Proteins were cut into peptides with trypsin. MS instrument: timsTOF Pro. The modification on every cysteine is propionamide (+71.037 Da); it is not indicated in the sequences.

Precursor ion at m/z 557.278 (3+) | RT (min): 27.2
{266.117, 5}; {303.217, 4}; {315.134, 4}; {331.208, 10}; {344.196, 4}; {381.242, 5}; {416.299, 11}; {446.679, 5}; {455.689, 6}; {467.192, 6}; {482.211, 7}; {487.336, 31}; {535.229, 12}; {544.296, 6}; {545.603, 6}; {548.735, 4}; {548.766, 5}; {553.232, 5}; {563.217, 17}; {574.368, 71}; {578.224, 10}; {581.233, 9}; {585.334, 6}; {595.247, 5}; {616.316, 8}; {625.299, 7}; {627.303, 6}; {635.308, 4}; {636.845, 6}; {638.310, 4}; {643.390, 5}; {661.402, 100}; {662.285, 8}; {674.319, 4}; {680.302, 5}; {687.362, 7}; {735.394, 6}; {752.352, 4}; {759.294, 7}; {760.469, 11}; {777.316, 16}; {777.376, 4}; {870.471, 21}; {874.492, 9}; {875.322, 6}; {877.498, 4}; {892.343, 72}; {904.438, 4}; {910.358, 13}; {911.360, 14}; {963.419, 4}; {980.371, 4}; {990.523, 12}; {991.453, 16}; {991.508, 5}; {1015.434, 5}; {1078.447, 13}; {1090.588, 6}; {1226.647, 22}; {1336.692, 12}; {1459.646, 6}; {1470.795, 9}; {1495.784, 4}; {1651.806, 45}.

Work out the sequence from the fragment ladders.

The precursor at m/z 557.278 with charge 3+ has a neutral mass of 1668.812 Da.

Take water plus a proton (19.018) as the start and read the y series from the C-terminus:
y2 303.217: +284.199 = a gap (could be K + R, in either order)
y3 416.299: +113.082 = L/I
y4 487.336: +71.037 = A
y5 574.368: +87.032 = S
y6 661.402: +87.034 = S
y7 760.469: +99.067 = V
y9 990.523: +230.054 = a gap consistent with D + D
y11 1226.647: +236.124 = a gap (could be H + V, in either order)
Last y -> MH+ (whole peptide): 443.17 = a gap (residues unknown)

Start at 1.007 (a proton) and follow the b series from the N-terminus:
b 581.233: +580.226 = a gap (residues unknown)
b 680.302: +99.069 = V
b 910.358: +230.056 = a gap consistent with D + D

The complement of y 1226.647 lies 137.05 from b 581.233: H

That gives [gap 443.17]HV[gap 230.056]VSSAL[gap 284.199]; these steps do not settle the rest. Read L as L or I.

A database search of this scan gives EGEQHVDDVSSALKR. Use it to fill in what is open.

443.17: EGEQ, 443.165 by calculation
230.056: DD, 230.054 by calculation
284.199: KR, 284.196 by calculation
Its calculated mass is 1668.807 Da, and the precursor gives 1668.812.

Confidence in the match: 99%
Identified fragments: 661.402 is y6, 892.343 is b8-H2O, 574.368 is y5, 487.336 is y4, 1226.647 is y11, 563.217 is b5-H2O, 777.316 is b7-H2O, 911.360 is b8 isotope, 910.358 is b8, 1078.447 is b10-H2O, 1336.692 is y12-H2O, 990.523 is y9, 416.299 is y3, 760.469 is y7, 331.208 is y6++, 581.233 is b5, 662.285 is b6-H2O, 467.192 is int(HVDD), 680.302 is b6, 643.390 is y6-H2O, 446.679 is b8-H2O++, 548.735 is b10++, 303.217 is y2